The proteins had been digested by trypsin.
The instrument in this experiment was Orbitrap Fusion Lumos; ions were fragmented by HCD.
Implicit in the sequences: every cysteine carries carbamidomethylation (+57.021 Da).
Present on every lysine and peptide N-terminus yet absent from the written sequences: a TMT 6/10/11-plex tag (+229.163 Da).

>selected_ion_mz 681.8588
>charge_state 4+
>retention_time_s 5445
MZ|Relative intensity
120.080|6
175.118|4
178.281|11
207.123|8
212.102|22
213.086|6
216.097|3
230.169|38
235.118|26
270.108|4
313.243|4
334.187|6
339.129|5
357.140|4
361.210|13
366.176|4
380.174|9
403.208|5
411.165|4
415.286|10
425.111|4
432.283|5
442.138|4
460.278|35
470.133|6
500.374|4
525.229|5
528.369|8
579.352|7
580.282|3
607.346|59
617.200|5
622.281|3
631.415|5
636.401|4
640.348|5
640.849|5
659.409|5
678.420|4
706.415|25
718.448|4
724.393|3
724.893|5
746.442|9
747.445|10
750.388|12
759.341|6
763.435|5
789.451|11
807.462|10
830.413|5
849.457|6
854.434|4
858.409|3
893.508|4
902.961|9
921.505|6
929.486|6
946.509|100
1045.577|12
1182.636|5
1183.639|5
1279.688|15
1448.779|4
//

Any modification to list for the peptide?
No modification to report.

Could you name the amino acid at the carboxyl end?
R = arginine.

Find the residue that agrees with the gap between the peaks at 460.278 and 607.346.
Taking the difference yields 147.068, in agreement with phenylalanine (F), residue mass 147.068.

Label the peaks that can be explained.
120.080: imm(F)
175.118: y1
207.123: int(PH-CO)
212.102: int(NP)
213.086: int(PD)
216.097: int(TN)
230.169: cleaved tag
235.118: int(PH)
270.108: int(PDG)
334.187: int(PHV)
357.140: int(PDGS)
361.210: b1
403.208: int(PAPH)
432.283: a2
460.278: b2
525.229: int(PDGSPA)
579.352: a3
580.282: y4
607.346: b3
640.348: y11++
640.849: y11++ isotope
678.420: a4
706.415: b4
724.393: y13++
724.893: y13++ isotope
750.388: y6
789.451: b5-H2O
807.462: b5
849.457: y7
893.508: a6
921.505: b6
929.486: y8-NH3
946.509: y8
1045.577: y9
1182.636: y10
1183.639: y10 isotope
1279.688: y11

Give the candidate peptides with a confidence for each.
1. MVFVTNPDGSPAPHVPVGIQNYR (99%)

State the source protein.
Complement C3 (C3, A0A8C0NYP3, Canis lupus), residues 422 to 444.